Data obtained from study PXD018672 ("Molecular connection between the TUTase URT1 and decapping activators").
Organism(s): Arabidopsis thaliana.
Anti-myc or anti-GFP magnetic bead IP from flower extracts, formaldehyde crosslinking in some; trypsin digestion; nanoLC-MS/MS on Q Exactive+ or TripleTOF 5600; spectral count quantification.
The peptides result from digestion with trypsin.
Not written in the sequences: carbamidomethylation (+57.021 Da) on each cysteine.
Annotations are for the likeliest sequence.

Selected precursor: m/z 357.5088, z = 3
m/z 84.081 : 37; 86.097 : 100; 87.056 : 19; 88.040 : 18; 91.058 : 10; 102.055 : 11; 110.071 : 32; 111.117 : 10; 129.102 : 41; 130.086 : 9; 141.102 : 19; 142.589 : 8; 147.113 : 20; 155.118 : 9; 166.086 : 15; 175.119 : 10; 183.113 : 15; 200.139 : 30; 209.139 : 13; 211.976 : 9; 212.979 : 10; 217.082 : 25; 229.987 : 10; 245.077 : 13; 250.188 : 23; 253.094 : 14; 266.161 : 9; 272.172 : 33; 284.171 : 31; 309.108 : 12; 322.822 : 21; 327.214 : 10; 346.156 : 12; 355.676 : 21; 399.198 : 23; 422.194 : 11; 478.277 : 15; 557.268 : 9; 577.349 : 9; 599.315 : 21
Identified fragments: 147.113 y1, 284.171 y2, 142.589 y2^2+, 399.198 y3, 599.315 y5, 422.194 y7^2+, 129.102 y1-H2O, 130.086 y1-NH3, 266.161 y2-H2O, 355.676 y6-H2O^2+, 87.056 a1, 200.139 a2, 217.082 ES internal, 245.077 DE internal, 253.094 DH internal, 84.081 immonium K-NH3, 86.097 immonium L/I, 88.040 immonium D, 102.055 immonium E, 110.071 immonium H
Likeliest peptide: NLDESIDHK (very high)
Molecular formula: C44H71N13O18
Theoretical neutral mass: 1069.5040 Da
Matched intensity: 64%
Bonds covered: 5 of 8
Protein: Polyadenylate-binding protein 2 (PAB2, P42731)
Taxon: Arabidopsis thaliana
Precursor neutral mass: 1069.505 Da